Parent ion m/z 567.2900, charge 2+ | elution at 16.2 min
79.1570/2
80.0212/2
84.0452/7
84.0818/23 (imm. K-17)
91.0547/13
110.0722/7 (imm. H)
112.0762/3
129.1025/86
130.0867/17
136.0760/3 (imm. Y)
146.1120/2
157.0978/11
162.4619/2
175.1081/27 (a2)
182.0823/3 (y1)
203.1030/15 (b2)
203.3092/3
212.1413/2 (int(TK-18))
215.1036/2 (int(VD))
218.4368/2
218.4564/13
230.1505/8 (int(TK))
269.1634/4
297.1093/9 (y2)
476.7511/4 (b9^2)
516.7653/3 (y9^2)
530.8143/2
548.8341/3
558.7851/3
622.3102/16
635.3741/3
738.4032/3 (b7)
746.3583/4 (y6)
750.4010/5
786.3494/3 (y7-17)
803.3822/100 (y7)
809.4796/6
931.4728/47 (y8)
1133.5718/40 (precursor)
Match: TTKGGRHVDY
Certainty: high, 99%
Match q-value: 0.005
From protein: DNA topoisomerase 2-beta (TOP2B, Q02880)
Position in protein: 340-349
Protein's organism: Homo sapiens
Precursor neutral mass: 1132.565 Da

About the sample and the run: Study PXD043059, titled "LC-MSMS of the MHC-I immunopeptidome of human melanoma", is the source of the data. The sample was taken from Homo sapiens. The sample: extract: MHC class I immunoprecipitated peptides. Digestion protocol: none (no protease). Spectrometer: orbitrap.